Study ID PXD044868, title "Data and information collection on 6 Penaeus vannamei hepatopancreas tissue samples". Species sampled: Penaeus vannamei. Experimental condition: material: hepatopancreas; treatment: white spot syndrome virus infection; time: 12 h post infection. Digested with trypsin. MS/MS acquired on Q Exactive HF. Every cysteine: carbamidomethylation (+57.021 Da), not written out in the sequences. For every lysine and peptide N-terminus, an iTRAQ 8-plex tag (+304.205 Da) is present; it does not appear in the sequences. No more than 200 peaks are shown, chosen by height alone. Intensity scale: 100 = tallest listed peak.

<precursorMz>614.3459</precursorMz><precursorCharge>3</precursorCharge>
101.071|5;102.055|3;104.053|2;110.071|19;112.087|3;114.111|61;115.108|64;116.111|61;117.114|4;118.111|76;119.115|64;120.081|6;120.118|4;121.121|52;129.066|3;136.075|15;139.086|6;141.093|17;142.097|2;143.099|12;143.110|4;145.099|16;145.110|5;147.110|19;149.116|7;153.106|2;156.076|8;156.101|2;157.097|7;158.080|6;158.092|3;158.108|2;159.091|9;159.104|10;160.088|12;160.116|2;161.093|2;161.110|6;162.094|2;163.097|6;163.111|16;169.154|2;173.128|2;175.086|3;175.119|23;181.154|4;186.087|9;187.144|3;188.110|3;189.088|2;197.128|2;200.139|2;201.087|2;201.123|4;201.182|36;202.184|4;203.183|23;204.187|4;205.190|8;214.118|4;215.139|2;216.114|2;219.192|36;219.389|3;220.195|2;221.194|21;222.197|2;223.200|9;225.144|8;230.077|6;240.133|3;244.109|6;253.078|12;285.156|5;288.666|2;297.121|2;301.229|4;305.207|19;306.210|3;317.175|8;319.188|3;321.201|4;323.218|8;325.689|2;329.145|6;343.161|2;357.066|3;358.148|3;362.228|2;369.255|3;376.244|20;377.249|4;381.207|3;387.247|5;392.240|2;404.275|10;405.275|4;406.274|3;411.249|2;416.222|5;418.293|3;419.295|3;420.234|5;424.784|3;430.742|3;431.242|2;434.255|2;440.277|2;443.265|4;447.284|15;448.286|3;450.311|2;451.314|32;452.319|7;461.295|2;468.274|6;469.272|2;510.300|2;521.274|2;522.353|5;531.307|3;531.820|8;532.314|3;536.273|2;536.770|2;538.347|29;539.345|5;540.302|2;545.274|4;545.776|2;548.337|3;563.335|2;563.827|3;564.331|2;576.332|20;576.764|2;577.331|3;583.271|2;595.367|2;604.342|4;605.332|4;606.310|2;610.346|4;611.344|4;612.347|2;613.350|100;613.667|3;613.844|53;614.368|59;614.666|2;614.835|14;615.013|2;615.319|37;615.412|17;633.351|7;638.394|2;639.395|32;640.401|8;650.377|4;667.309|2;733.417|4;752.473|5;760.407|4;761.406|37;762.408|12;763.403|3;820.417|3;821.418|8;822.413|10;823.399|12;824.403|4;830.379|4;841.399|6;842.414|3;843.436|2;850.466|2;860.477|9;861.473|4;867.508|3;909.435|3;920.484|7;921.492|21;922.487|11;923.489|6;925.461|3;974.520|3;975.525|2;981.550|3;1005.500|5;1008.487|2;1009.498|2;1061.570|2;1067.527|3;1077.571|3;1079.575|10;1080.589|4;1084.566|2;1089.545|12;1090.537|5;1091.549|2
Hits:
1. AAEGQVNDLTSK | 0.99
Modified residues: only the fixed ones; Theoretical neutral mass: 1840.0152 Da; Mass error: +0.4 ppm; Cleavages seen: 11 of 11; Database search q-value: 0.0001; Protein: Lamin Dm0 (C7M84_010973, A0A3R7Q7T6); Position in protein: 21-32; Neutral mass: 1840.016 Da; Termini: one end was not made by the enzyme; Stretches of unproven order: none
Fragment annotation: imm. Q 101.07; imm. E 102.06; reporter ion 114.11; reporter ion 115.11; reporter ion 116.11; reporter ion 117.11; reporter ion 118.11; reporter ion 119.12; reporter ion 120.12; reporter ion 121.12; internal GQV 285.16; internal VND 329.15; internal NDL 343.16; b1 376.24; b1 13C 377.25; y5²⁺ 434.26; b2 447.28; b2 13C 448.29; y1 451.31; y1 13C 452.32; y2 538.35; a3 548.34; b3 576.33; b3 13C 577.33; b4 633.35; y3 639.40; y3 13C 640.40; y4 752.47; b5 761.41; b5 13C 762.41; b6-NH3 843.44; y5-NH3 850.47; b6 860.48; b6 13C 861.47; y5 867.51; b7 974.52; b7 13C 975.53; y6 981.55; b8 1089.55